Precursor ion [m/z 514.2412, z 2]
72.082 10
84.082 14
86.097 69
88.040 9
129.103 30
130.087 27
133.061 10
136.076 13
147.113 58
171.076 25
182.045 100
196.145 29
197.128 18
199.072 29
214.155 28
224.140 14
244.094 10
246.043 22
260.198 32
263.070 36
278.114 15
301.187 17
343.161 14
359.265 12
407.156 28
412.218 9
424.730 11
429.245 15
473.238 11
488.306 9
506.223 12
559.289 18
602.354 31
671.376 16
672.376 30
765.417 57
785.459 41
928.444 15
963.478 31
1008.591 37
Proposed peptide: DM[Oxidation]YNEVLK
Posterior probability: 99%
Molecular formula: C44H70N10O16S | Monoisotopic mass: 1026.4692 Da | Mass error: -1.3 ppm | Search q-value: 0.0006 | From protein: Biotin carboxylase (SMACR_09567, A0A8S8ZG96) | Location: 1985-1992 | Protein's organism: Sordaria macrospora | Measured neutral mass: 1026.468 Da
Peaks accounted for: {"immonium V": 72.082, "immonium K-NH3": 84.082, "immonium L/I": 86.097, "a1+": 88.040, "y1-H2O+": 129.103, "y1-NH3+": 130.087, "immonium Y": 136.076, "y1+": 147.113, "b2-CH4SO+": 199.072, "y2+": 260.198, "b2+": 263.070, "int(NEV)": 343.161, "y3+": 359.265, "int(YNE)": 407.156, "y4+": 488.306, "int(YNEV)": 506.223, "y5+": 602.354, "y6+": 765.417}

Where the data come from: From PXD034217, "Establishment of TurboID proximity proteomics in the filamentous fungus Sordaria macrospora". The origin of the sample is Sordaria macrospora. The sample: material: mycelium; medium: Sordaria Westergaard's medium with 50 nM biotin and 40 mg/L arginine; time: 4 days growth; treatment: biotin boost 10 µM, 30 min; extract: biotin affinity purification (Strep-Tactin). Cleaved with trypsin. Instrument of acquisition: Q Exactive HF. Charge deconvolution was applied to those fragments whose charge was readable.